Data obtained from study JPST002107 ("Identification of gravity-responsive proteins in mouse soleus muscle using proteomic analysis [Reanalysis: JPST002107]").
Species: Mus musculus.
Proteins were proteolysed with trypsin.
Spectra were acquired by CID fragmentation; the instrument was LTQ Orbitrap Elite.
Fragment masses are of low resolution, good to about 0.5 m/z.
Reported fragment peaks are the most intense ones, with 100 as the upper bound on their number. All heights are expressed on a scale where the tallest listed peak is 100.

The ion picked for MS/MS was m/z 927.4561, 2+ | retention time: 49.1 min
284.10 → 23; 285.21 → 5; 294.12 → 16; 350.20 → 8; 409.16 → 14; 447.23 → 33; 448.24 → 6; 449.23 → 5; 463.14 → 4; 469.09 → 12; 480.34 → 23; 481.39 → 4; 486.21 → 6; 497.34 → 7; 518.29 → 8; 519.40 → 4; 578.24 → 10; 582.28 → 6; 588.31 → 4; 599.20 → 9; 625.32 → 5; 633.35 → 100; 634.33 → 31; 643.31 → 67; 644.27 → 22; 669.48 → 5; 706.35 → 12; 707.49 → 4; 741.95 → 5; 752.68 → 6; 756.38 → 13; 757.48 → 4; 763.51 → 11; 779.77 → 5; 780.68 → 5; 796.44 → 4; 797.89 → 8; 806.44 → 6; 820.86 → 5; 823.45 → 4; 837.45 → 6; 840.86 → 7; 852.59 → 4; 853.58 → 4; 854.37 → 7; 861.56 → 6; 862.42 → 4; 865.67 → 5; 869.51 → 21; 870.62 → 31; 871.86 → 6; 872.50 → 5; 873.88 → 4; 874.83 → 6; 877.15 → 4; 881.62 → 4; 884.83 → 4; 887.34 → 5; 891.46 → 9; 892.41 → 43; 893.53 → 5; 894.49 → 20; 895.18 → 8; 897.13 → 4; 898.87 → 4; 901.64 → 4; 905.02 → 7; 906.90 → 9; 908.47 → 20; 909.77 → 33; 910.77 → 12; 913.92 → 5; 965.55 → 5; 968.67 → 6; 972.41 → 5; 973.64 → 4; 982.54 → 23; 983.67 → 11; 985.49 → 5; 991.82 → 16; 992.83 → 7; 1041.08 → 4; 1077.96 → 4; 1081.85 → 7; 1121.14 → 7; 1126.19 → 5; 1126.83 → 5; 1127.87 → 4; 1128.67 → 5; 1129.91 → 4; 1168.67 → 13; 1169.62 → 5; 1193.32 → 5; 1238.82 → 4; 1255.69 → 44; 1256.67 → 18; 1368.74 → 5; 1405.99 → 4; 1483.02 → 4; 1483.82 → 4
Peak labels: y11 1255.69; y15^2+ 870.62; y8 982.54; y7 869.51; y11 isotope 1256.67; b7-17 756.38; y10 1168.67; y6 706.35; b4-17 469.09; y8 isotope 983.67; y5 578.24; b5 599.20; b4 486.21; y14^2+ 806.44; b5-17 582.28; y13^2+ 741.95; y8-17 965.55; b8 872.50; b9 985.49; y12 1368.74; y4 449.23; y10 isotope 1169.62; b6-17 669.48; b7-17 isotope 757.48; y6 isotope 707.49
Top hit: NQENISSVLYKENMGK
Confidence in the match: low, 50%
Runners-up: NQENLSSVLYKENMGK (low, 50%)